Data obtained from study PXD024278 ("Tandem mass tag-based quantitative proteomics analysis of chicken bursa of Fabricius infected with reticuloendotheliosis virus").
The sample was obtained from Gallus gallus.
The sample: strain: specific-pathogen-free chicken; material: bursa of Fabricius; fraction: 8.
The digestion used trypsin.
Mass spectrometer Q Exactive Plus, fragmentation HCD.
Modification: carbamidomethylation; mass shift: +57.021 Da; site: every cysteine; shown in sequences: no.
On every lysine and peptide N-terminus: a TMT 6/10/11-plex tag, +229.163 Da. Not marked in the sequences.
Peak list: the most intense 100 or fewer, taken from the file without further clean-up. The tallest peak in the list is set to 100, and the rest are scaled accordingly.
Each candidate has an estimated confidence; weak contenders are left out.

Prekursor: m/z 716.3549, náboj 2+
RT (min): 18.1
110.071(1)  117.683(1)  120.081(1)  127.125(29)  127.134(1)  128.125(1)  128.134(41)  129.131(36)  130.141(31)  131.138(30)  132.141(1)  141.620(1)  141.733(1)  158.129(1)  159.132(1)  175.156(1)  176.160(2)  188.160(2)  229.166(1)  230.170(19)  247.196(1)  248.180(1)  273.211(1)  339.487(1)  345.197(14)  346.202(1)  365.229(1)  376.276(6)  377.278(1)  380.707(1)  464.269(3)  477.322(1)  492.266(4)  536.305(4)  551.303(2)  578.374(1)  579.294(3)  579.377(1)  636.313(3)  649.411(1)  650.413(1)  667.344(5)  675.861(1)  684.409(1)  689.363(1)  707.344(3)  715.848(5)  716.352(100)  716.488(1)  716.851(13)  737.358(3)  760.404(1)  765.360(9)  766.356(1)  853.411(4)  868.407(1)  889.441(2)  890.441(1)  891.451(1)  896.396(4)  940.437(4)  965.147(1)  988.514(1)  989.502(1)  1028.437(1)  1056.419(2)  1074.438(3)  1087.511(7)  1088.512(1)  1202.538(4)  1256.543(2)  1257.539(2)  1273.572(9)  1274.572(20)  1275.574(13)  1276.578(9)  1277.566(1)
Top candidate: DFSGEMCK [99%]
Modified residues: only the fixed ones
Chemical formula: C55[13C]8H100N12[15N]2O19S2
Calculated monoisotopic mass: 1430.6940 Da
Cleavages seen: 7 of 7
From protein: Nucleolar transcription factor 1 (UBTF, A0A8V1A889)
Species: Gallus gallus
Order not shown by the fragments: none
Fragment annotation:
m/z 376.28: y1
m/z 536.31: y2
m/z 667.34: y3
m/z 853.41: y5
m/z 940.44: y6
m/z 1087.51: y7
m/z 345.20: b1
m/z 492.27: b2
m/z 579.29: b3
m/z 636.31: b4
m/z 765.36: b5
m/z 896.40: b6
m/z 1056.42: b7
m/z 464.27: a2
m/z 551.30: a3
m/z 868.41: a6
m/z 1028.44: a7
m/z 707.34: prec-H2O 2+
m/z 716.35: prec 2+
m/z 120.08: imm(F)
m/z 230.17: intact tag
m/z 127.13: reporter ion
m/z 127.13: reporter ion
m/z 128.13: reporter ion
m/z 128.13: reporter ion
m/z 129.13: reporter ion
m/z 130.14: reporter ion
m/z 131.14: reporter ion
m/z 132.14: reporter ion isotope
m/z 346.20: b1 isotope
m/z 377.28: y1 isotope
m/z 716.85: prec 2+ isotope
m/z 1088.51: y7 isotope